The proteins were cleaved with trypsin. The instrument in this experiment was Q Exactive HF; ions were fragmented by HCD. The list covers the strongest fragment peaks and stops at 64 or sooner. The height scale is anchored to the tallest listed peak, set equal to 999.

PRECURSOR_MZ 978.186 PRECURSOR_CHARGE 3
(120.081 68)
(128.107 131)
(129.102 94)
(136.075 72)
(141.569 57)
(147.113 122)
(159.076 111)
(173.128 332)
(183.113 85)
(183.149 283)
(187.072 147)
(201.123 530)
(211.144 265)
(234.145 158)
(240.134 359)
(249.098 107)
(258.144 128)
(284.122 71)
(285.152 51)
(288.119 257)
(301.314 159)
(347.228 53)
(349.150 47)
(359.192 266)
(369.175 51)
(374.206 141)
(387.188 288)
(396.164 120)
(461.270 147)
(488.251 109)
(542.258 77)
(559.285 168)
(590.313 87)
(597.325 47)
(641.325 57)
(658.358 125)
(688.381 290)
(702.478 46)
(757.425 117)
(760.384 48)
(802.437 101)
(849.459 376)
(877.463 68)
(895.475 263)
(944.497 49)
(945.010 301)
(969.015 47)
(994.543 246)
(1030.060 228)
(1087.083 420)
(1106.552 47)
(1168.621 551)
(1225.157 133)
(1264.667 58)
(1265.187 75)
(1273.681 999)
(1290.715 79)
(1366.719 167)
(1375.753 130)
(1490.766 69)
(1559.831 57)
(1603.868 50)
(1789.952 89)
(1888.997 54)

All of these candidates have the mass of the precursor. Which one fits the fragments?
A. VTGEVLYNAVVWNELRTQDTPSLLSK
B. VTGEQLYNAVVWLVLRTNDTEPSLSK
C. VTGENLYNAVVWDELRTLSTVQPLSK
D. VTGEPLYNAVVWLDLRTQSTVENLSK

Candidate D. Tally of matched b and y ions: 8 for A, 8 for B, 8 for C and 26 for D.

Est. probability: 99%
Fragment ions: y1 (147.113), y2 (234.145), y3 (347.228), y4 (461.270), y5 (590.313), y8 (877.463), y12 (1375.753), y12^2 (688.381), y14 (1603.868), y14^2 (802.437), y15 (1789.952), y15^2 (895.475), y16 (1888.997), y16^2 (945.010), y17^2 (994.543), y18^2 (1030.060), y19^2 (1087.083), y20^2 (1168.621), y21^2 (1225.157), y22^2 (1273.681), y24^2 (1366.719), b2 (201.123), b3 (258.144), b4 (387.188), b6 (597.325), b7 (760.384), y1-H2O (129.102), y22-H2O^2 (1264.667), b2-H2O (183.113), b3-H2O (240.134), b4-H2O (369.175), a2 (173.128), a4 (359.192), internal TG (159.076), internal PL-CO (183.149), internal GE (187.072), internal PL (211.144), internal GEP (284.122), internal TGE (288.119), internal YNA (349.150), internal PLY (374.206), internal PLYN (488.251), internal PLYNA (559.285), internal PLYNAV (658.358), imm(Y) (136.075)